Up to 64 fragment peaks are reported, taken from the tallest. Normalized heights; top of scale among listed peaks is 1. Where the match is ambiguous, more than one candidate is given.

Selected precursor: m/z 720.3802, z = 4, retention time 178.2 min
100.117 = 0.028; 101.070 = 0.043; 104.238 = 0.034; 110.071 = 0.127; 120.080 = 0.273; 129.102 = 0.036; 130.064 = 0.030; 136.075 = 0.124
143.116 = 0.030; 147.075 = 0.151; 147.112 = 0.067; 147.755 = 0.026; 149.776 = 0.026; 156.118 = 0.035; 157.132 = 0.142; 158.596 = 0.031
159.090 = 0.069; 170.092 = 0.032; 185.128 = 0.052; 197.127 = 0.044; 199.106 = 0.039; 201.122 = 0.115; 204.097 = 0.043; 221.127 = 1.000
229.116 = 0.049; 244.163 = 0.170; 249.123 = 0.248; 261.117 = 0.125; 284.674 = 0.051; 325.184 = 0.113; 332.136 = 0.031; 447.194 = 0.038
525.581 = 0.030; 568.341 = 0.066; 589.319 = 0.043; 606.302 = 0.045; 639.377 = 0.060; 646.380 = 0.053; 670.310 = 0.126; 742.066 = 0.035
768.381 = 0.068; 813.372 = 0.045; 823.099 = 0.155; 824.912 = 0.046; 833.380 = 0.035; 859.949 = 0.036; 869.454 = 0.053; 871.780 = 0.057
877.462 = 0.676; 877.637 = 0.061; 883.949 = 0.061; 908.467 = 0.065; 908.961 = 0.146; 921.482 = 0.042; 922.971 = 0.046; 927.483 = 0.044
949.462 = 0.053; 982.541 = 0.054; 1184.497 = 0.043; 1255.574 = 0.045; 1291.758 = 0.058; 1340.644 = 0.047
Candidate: TFYNELRVAPEEHPVLLTEAPLNPK isolated at M+1
Conf.: uncertain, 60%
Also possible: TFYN(deam)ELRVAPEEHPVLLTEAPLNPK - outside chance, 30%
The 1 Da shift has two readings: isotope or deamidation.
Neutral mass: 2877.492 Da (M+1 peak)
Annotated peaks for the leading candidate: 110.071 imm H, 120.080 imm F, 129.102 y1-H2O, 136.075 imm Y, 147.112 y1, 197.127 internal PV, 221.127 a2, 244.163 y2, 249.123 b2, 284.674 y5^2+, 325.184 internal PLN, 568.341 y5, 639.377 y6, 646.380 y12^2+, 982.541 y9, 1291.758 y12

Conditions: The material is from Homo sapiens. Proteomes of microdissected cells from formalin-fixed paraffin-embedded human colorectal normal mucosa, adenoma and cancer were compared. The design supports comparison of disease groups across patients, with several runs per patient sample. Fragmentation | HCD.